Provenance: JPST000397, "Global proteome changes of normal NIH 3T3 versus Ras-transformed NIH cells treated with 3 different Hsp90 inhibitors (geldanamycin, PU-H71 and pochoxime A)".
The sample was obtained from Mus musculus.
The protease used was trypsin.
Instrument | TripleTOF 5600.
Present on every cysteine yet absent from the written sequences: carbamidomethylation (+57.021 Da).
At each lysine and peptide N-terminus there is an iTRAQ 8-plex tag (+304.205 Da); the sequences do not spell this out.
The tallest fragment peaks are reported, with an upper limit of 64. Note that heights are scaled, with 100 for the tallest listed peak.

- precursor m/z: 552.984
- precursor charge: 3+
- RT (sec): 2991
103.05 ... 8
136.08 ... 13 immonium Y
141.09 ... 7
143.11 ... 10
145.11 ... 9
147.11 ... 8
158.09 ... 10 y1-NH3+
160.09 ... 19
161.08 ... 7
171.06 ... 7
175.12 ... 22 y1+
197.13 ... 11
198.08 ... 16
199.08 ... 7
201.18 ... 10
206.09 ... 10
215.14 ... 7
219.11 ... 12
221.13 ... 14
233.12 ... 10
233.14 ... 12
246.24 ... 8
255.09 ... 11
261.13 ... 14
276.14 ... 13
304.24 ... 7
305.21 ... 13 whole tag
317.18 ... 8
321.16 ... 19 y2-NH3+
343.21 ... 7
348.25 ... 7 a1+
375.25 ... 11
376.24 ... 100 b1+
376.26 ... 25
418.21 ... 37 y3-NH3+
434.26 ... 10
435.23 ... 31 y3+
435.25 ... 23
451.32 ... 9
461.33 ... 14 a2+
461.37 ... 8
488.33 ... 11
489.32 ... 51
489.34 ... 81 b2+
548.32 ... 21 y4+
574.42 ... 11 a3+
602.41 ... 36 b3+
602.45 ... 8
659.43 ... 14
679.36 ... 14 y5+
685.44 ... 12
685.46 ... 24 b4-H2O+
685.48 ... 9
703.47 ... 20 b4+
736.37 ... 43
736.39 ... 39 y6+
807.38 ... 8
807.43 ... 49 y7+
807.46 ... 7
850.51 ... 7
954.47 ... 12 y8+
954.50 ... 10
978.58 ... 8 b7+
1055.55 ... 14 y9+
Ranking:
1. ALITFAGMIPYR (prob. 99%)
Formula: C71[13C]7H125N18[15N]O18S; Calculated mass: 1655.9376 Da; Cleavages seen: 10 of 11; Protein: Nuclear pore complex protein Nup93 (Nup93, Q8BJ71); Position in protein: 791-802; Precursor neutral mass: 1655.930 Da